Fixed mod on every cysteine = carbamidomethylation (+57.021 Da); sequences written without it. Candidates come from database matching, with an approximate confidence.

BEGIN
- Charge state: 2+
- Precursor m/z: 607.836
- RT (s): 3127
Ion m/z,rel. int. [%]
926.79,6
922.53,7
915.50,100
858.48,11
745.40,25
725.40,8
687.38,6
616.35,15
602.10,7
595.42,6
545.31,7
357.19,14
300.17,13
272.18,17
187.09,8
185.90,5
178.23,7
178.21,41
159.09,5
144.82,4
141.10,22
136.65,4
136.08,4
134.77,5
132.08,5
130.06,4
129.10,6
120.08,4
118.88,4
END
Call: LWGLEAQK[GG]R
Confidence in the match: 99%
Mods: a diglycine remnant of ubiquitin on K8
Molecular formula: C54H87N17O15
Calculated mass: 1213.6568 Da
Explained intensity: 56%
Bond coverage: 5 of 8
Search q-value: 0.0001
Protein: SUMO-activating enzyme subunit 1 (SAE1, Q9UBE0)
Precursor neutral mass: 1213.657 Da
Peak assignments:
| m/z | ion |
|---|---|
| 159.09 | imm. W |
| 272.18 | a2 |
| 300.17 | b2 |
| 357.19 | b3 |
| 545.31 | y3 |
| 616.35 | y4 |
| 745.40 | y5 |
| 858.48 | y6 |
| 915.50 | y7 |

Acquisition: This one is from Homo sapiens. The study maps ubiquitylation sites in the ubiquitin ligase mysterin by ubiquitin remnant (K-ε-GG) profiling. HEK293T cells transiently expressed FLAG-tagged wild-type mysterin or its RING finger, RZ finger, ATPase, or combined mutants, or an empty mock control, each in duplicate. Sample conditions: strain: HEK293T; material: cells; genotype: mysterin RING finger and ATPase mutant (H4014N/K2426A/K2775A) overexpression; extract: K-ε-GG ubiquitin remnant peptide enrichment. Enzyme used for proteolysis: trypsin. Spectra from Orbitrap Fusion Lumos, fragmentation method HCD.